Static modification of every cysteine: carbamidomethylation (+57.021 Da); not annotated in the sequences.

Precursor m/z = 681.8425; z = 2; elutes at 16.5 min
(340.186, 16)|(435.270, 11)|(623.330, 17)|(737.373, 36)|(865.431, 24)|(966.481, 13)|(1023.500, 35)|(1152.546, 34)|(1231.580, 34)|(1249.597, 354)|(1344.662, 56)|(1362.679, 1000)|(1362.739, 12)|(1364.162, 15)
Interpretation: LPEGTQNGMIFR - almost certain, 99%
Modified residues: none
Monoisotopic mass: 1361.6762 Da
Matched intensity: 95%
Bonds covered: 8 of 11
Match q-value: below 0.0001
Peak labels: 340.186: b3 | 435.270: y3 | 623.330: y5 | 737.373: y6 | 865.431: y7 | 966.481: y8 | 1023.500: y9 | 1152.546: y10 | 1231.580: y11-H2O | 1249.597: y11 | 1362.679: parent

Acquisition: Sample origin: Akkermansia muciniphila ATCC BAA-835. Experimental condition: strain: ATCC BAA-835; treatment: monoculture; medium: BHI base medium; material: cell pellet; time: 24 h. Enzyme: trypsin. The data come from timsTOF Pro.